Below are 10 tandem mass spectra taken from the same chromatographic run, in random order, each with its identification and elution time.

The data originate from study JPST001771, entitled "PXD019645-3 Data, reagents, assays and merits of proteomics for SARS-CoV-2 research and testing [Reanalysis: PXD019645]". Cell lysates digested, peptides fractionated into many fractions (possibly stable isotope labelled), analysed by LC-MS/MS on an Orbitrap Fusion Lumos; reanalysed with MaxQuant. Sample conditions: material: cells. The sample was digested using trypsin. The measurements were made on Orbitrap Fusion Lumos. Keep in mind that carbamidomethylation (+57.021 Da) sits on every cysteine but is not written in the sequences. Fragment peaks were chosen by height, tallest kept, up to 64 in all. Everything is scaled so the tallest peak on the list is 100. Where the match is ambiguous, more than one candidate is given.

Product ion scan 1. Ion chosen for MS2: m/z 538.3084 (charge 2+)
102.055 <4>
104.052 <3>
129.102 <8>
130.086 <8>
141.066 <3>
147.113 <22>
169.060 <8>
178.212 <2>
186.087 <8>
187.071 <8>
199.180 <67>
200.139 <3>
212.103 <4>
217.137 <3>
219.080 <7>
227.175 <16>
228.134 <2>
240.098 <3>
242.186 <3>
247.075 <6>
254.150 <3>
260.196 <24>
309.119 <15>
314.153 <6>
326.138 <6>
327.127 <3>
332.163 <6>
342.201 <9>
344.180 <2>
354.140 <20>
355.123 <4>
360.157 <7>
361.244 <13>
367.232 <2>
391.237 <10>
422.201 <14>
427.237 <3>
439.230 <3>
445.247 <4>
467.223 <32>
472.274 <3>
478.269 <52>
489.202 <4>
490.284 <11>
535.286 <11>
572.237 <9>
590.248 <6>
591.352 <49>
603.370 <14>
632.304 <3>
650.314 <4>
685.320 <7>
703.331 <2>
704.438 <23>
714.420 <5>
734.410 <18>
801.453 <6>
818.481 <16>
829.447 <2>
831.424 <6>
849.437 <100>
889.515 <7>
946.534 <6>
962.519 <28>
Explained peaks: 147.113: y1 +K | 260.196: y2 +L | 361.244: y3 +T | 490.284: y4 +E | 603.370: y5 +I | 734.410: y6 +M | 849.437: y7 +D | 962.519: y8 +L | 227.175: b2 +LL | 342.201: b3 +D | 129.102: y1-H2O | 130.086: y1-NH3 | 242.186: y2-H2O | 472.274: y4-H2O | 831.424: y7-H2O | 199.180: a2 | 219.080: int. DM-CO | 247.075: int. DM | 344.180: int. IET | 360.157: int. LDM | 489.202: int. DMIE | 102.055: imm E | 104.052: imm M
Proposed peptide: LLDMIETLK - 99%
Elution time: 13.0 minutes

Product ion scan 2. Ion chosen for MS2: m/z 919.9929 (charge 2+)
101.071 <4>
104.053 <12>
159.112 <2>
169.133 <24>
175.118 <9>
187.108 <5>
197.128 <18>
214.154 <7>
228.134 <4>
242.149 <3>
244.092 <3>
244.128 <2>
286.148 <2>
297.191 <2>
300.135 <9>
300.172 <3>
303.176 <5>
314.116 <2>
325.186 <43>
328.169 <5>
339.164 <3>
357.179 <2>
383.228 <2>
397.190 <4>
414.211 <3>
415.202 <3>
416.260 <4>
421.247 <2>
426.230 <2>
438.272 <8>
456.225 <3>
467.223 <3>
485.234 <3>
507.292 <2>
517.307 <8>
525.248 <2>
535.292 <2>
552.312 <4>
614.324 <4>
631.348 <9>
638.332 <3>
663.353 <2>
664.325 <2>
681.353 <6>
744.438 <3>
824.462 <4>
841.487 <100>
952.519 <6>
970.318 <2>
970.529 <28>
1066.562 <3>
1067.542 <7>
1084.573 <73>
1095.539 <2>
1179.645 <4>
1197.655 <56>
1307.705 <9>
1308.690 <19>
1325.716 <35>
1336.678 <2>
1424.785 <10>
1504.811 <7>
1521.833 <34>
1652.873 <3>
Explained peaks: 175.118: y1 +R | 303.176: y2 +Q | 416.260: y3 +L | 517.307: y4 +T | 631.348: y5 +N | 744.438: y6 +L | 841.487: y7 +P | 970.529: y8 +E | 1084.573: y9 +N | 1197.655: y10 +L | 1325.716: y11 +Q | 663.353: y11++ | 1424.785: y12 +V | 1521.833: y13 +P | 1652.873: y14 +M | 187.108: b2 +VS | 415.202: b4 +MP | 1095.539: b10 | 286.148: y2-NH3 | 614.324: y5-NH3 | 824.462: y7-NH3 | 952.519: y8-H2O | 1066.562: y9-H2O | 1067.542: y9-NH3 | 1179.645: y10-H2O | 1307.705: y11-H2O | 1308.690: y11-NH3 | 1504.811: y13-NH3 | 300.135: b3-H2O | 397.190: b4-H2O | 159.112: a2 | 169.133: int. PV-CO | 197.128: int. PV | 214.154: int. QL-CO | 228.134: int. VQ | 242.149: int. QL | 244.092: int. NE | 325.186: int. PVQ | 328.169: int. MPV | 426.230: int. PLNT | 438.272: int. PVQL | 456.225: int. MPVQ | 485.234: int. QLNE | 552.312: int. PVQLN | 681.353: int. PVQLNE | 101.071: imm Q | 104.053: imm M
Proposed peptide: VSMPVQLNEPLNTLQR - 99%
Elution time: 12.9 minutes

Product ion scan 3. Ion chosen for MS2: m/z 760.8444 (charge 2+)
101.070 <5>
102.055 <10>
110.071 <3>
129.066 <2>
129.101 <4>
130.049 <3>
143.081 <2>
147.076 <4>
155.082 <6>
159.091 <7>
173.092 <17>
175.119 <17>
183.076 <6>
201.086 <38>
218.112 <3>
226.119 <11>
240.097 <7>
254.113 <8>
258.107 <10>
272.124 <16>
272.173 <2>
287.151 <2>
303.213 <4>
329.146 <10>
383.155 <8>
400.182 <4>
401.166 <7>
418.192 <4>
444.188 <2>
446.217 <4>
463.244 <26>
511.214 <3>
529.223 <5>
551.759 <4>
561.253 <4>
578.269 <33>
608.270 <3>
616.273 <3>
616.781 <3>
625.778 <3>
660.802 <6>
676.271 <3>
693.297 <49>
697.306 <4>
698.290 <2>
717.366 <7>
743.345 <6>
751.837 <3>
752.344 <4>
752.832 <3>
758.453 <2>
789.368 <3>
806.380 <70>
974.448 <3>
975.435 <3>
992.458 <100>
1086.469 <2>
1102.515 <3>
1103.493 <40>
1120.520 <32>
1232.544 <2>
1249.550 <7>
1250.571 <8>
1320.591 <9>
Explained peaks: 175.119: y1 +R | 303.213: y2 +K | 463.244: y3 +C | 578.269: y4 +D | 693.297: y5 +D | 806.380: y6 +L | 992.458: y7 +W | 1120.520: y8 +Q | 1249.550: y9 +E | 1320.591: y10 +A | 660.802: y10++ | 201.086: b2 +EA | 272.124: b3 +A | 401.166: b4 +E | 529.223: b5 +Q | 446.217: y3-NH3 | 676.271: y5-NH3 | 974.448: y7-H2O | 975.435: y7-NH3 | 1102.515: y8-H2O | 1103.493: y8-NH3 | 551.759: y8-H2O++ | 1232.544: y9-NH3 | 616.273: y9-H2O++ | 183.076: b2-H2O | 254.113: b3-H2O | 383.155: b4-H2O | 511.214: b5-H2O | 102.055: a1 | 173.092: a2 | 751.837: parent-H2O++ | 143.081: int. AA | 240.097: int. EQ-H2O | 258.107: int. EQ | 329.146: int. AEQ | 400.182: int. AAEQ | 444.188: int. EQW | 101.070: imm Q | 159.091: imm W | 616.781: y9-H2O++ 13C | 752.344: parent-H2O++ 13C
Proposed peptide: EAAEQWLDDCKR - 99%
Elution time: 7.0 minutes

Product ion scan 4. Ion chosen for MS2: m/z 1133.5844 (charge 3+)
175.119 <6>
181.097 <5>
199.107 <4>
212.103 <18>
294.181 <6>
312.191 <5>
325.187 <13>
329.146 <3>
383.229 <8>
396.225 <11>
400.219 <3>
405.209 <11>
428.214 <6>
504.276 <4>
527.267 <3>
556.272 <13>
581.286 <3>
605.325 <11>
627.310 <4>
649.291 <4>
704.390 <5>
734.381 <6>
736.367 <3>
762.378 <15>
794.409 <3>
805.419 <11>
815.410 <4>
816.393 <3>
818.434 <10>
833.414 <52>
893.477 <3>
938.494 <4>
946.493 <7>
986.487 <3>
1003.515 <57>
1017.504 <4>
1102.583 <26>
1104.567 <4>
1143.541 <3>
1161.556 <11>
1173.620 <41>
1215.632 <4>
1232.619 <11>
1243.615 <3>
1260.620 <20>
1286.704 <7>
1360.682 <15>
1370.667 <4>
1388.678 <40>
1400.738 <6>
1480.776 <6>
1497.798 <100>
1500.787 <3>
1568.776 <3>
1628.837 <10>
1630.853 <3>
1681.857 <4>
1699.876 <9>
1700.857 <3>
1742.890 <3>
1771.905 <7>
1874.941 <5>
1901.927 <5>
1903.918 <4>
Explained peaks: 175.119: y1 +R | 405.209: y3 +TE | 504.276: y4 +V | 605.325: y5 +T | 704.390: y6 +V | 818.434: y7 +N | 946.493: y8 +Q | 1003.515: y9 +G | 1102.583: y10 +V | 1173.620: y11 +A | 1286.704: y12 +I | 1400.738: y13 +N | 1497.798: y14 +P | 1628.837: y15 +M | 649.291: b5 | 762.378: b6 +L | 833.414: b7 +A | 1017.504: b9 +PS | 1161.556: b11 +SG | 1260.620: b12 +V | 1388.678: b13 +Q | 1699.876: b16 +PTL | 1901.927: b18 +AM | 986.487: y9-NH3 | 1480.776: y14-NH3 | 815.410: b7-H2O | 816.393: b7-NH3 | 1143.541: b11-H2O | 1370.667: b13-H2O | 1568.776: b15-H2O | 1681.857: b16-H2O | 1104.567: b21-H2O++ | 734.381: a6 | 805.419: a7 | 1232.619: a12 | 1360.682: a13 | 181.097: int. PT-H2O | 199.107: int. PT | 212.103: int. PN | 294.181: int. PTL-H2O | 312.191: int. PTL | 325.187: int. VQP | 329.146: int. PSSG | 383.229: int. PTLA | 396.225: int. PNIA | 428.214: int. PSSGV | 556.272: int. PSSGVQ
Proposed peptide: ERESFLAPSSGVQPTLAMPNIAVGQNVTVTER - 99%
Elution time: 14.0 minutes

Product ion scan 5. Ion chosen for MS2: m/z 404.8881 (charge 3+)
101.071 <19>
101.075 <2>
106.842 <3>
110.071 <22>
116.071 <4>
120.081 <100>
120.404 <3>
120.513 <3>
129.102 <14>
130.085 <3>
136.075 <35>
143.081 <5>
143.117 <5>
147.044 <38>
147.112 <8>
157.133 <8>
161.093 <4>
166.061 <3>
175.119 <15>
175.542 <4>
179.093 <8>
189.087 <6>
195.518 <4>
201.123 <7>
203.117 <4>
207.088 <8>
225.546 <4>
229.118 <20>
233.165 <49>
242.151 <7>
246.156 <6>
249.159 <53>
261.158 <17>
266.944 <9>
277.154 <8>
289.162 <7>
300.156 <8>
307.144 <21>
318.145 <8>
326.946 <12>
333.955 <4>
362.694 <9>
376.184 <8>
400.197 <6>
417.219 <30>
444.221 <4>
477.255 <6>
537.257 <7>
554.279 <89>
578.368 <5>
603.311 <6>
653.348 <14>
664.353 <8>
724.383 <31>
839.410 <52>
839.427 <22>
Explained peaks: 175.119: y1 +R | 289.162: y2 +N | 417.219: y3 +Q | 554.279: y4 +H | 653.348: y5 +V | 724.383: y6 +A | 362.694: y6++ | 839.410: y7 +D | 261.158: b2 +LF | 400.197: y3-NH3 | 537.257: y4-NH3 | 233.165: a2 | 201.123: int. LD-CO | 229.118: int. LD | 300.156: int. LDA | 376.184: int. FLD | 101.071: imm Q | 110.071: imm H | 120.081: imm F
Proposed peptide: LFLDAVHQNR - 99%
Elution time: 7.9 minutes

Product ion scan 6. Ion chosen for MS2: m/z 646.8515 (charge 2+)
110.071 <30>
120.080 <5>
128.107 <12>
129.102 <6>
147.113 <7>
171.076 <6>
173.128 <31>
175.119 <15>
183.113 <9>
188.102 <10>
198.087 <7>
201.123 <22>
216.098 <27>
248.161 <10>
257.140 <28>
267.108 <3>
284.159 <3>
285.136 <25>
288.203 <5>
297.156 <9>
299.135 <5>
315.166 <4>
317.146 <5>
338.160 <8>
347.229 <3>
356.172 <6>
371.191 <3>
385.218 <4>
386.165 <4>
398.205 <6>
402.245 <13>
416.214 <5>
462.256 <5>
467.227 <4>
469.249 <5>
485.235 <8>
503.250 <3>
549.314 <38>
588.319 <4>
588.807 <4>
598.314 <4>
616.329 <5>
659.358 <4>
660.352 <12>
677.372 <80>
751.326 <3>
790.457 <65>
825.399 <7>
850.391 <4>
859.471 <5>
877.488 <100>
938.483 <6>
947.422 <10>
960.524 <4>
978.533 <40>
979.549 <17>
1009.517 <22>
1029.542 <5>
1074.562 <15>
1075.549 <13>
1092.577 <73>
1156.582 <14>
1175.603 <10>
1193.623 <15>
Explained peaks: 175.119: y1 +R | 288.203: y2 +L | 402.245: y3 +N | 549.314: y4 +F | 677.372: y5 +Q | 790.457: y6 +I | 877.488: y7 +S | 978.533: y8 +T | 1092.577: y9 +N | 1193.623: y10 +T | 201.123: b2 +VT | 315.166: b3 +N | 416.214: b4 +T | 503.250: b5 +S | 616.329: b6 +I | 385.218: y3-NH3 | 660.352: y5-NH3 | 859.471: y7-H2O | 960.524: y8-H2O | 1074.562: y9-H2O | 1075.549: y9-NH3 | 588.807: y10-NH3++ | 183.113: b2-H2O | 297.156: b3-H2O | 398.205: b4-H2O | 485.235: b5-H2O | 598.314: b6-H2O | 173.128: a2 | 188.102: int. TN-CO | 198.087: int. TN-H2O | 216.098: int. TN | 299.135: int. TNT-H2O | 317.146: int. TNT | 120.080: imm F
Proposed peptide: VTNTSIQFNLR - 99%
Elution time: 9.7 minutes

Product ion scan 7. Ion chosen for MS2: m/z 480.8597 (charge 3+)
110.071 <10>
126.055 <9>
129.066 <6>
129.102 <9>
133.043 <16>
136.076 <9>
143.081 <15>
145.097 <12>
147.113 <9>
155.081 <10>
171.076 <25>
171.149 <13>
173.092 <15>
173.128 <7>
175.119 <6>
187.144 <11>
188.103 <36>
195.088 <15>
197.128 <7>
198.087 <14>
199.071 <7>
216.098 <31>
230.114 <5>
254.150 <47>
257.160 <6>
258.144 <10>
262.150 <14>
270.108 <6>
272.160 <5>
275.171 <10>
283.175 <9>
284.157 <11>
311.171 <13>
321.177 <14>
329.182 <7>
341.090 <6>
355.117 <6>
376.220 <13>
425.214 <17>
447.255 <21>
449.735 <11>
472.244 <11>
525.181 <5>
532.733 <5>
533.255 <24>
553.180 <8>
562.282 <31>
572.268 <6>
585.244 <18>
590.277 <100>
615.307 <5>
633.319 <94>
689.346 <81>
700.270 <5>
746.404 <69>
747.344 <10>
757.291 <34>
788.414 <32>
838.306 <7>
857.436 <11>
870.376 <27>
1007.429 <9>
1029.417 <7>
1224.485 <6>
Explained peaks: 175.119: y1 +R | 262.150: y2 +S | 425.214: y3 +Y | 585.244: y4 +C | 700.270: y5 +D | 757.291: y6 +G | 870.376: y7 +L | 1007.429: y8 +H | 532.733: y9++ +G | 1224.485: y10 +C | 199.071: b2-H2O | 553.180: b5-H2O | 838.306: b8-H2O | 110.071: imm H | 133.043: imm C(cam) | 136.076: imm Y
Proposed peptide: ESCGHLGDCYSR - 99%
Elution time: 3.6 minutes

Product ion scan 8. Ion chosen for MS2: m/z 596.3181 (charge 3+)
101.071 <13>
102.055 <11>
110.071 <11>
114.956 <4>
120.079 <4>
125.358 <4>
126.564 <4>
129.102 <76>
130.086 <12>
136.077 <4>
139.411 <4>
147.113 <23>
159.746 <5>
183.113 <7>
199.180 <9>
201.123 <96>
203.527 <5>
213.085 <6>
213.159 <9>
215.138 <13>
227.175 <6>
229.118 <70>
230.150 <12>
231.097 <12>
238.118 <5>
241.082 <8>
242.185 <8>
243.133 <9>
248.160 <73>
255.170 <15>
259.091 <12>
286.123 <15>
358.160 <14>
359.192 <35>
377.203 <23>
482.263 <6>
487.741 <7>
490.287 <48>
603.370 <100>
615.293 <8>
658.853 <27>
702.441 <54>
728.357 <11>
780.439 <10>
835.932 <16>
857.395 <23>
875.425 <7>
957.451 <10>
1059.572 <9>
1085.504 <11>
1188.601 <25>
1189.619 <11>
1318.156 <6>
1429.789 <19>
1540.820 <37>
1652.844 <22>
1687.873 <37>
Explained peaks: 147.113: y1 +K | 248.160: y2 +T | 377.203: y3 +E | 490.287: y4 +L | 603.370: y5 +L | 702.441: y6 +V | 1059.572: y9 +DNQ | 1188.601: y10 +E | 658.853: y11++ +K | 1429.789: y12 +L | 1687.873: y14 +EE | 229.118: b2 +VE | 358.160: b3 +E | 957.451: b8 | 1085.504: b9 +Q | 129.102: y1-H2O | 130.086: y1-NH3 | 230.150: y2-H2O | 359.192: y3-H2O | 1540.820: y13-H2O | 835.932: y14-NH3++ | 201.123: a2 | 199.180: int. LL-CO | 213.085: int. ET-H2O | 213.159: int. VL | 215.138: int. EL-CO | 227.175: int. LL | 231.097: int. ET | 241.082: int. EE-H2O | 242.185: int. LK | 243.133: int. EL | 259.091: int. EE | 101.071: imm Q | 102.055: imm E
Proposed peptide: VEELKEDNQVLLETK - 99%
Elution time: 8.1 minutes

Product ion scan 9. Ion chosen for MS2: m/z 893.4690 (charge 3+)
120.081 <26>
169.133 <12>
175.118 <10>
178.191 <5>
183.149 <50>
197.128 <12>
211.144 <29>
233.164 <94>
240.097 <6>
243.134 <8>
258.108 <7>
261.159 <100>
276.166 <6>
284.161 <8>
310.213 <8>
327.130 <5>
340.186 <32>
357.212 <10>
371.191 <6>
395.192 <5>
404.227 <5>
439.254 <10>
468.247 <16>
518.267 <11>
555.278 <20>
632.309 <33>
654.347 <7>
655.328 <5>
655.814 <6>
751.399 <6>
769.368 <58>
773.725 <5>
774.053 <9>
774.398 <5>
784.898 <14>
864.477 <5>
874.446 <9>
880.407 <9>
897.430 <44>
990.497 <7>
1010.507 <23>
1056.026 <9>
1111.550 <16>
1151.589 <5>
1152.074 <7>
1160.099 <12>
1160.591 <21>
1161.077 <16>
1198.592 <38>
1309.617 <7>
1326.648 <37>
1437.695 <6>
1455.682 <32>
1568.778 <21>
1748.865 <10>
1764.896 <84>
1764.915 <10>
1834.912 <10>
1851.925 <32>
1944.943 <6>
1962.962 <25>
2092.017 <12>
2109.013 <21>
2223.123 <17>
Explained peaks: 175.118: y1 +R | 276.166: y2 +T | 404.227: y3 +Q | 518.267: y4 +N | 632.309: y5 +N | 769.368: y6 +H | 897.430: y7 +Q | 1010.507: y8 +L | 1111.550: y9 +T | 1198.592: y10 +S | 1326.648: y11 +Q | 1455.682: y12 +E | 1568.778: y13 +L | 784.898: y13++ | 1764.896: y15 +PV | 1851.925: y16 +S | 990.497: y17++ +Q | 2109.013: y18 +E | 1160.099: y20++ +PL | 773.725: y20+++ | 261.159: b2 +FL | 880.407: y7-NH3 | 1309.617: y11-NH3 | 1437.695: y12-H2O | 874.446: y15-NH3++ | 1834.912: y16-NH3 | 1962.962: y17-NH3 | 2092.017: y18-NH3 | 233.164: a2 | 169.133: int. VP-CO | 183.149: int. PL-CO | 197.128: int. VP | 211.144: int. PL | 240.097: int. EQ-H2O | 243.134: int. LE | 258.108: int. EQ | 284.161: int. SPV | 310.213: int. LVP | 340.186: int. PLE | 371.191: int. LEQ | 439.254: int. VPLE | 468.247: int. PLEQ | 555.278: int. PLEQS | 654.347: int. PVLEQS | 120.081: imm F | 774.053: y20+++ 13C | 1160.591: y20++ 13C
Proposed peptide: FLVPLEQSPVLEQSTLQHNNQTR - 99%
Elution time: 12.4 minutes

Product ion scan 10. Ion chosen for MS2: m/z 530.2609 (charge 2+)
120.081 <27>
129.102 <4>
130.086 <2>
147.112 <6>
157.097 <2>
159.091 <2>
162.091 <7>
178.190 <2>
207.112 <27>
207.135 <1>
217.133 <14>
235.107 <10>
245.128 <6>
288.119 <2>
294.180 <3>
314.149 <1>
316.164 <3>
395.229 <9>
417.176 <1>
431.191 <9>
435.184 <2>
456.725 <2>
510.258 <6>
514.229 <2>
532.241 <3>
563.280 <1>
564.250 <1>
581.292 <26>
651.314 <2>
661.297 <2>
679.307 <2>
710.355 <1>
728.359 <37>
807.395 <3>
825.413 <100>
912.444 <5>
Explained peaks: 147.112: y1 +K | 294.180: y2 +F | 395.229: y3 +T | 510.258: y4 +D | 581.292: y5 +A | 728.359: y6 +F | 825.413: y7 +P | 912.444: y8 +S | 456.725: y8++ | 235.107: b2 +FS | 129.102: y1-H2O | 130.086: y1-NH3 | 563.280: y5-H2O | 710.355: y6-H2O | 807.395: y7-H2O | 314.149: b3-H2O | 207.112: a2 | 217.133: int. PF-CO | 245.128: int. PF | 288.119: int. ADT | 316.164: int. PFA | 431.191: int. PFAD | 435.184: int. FADT | 532.241: int. PFADT | 679.307: int. PFADTF | 120.081: imm F
Proposed peptide: FSPFADTFK - 99%
Elution time: 11.3 minutes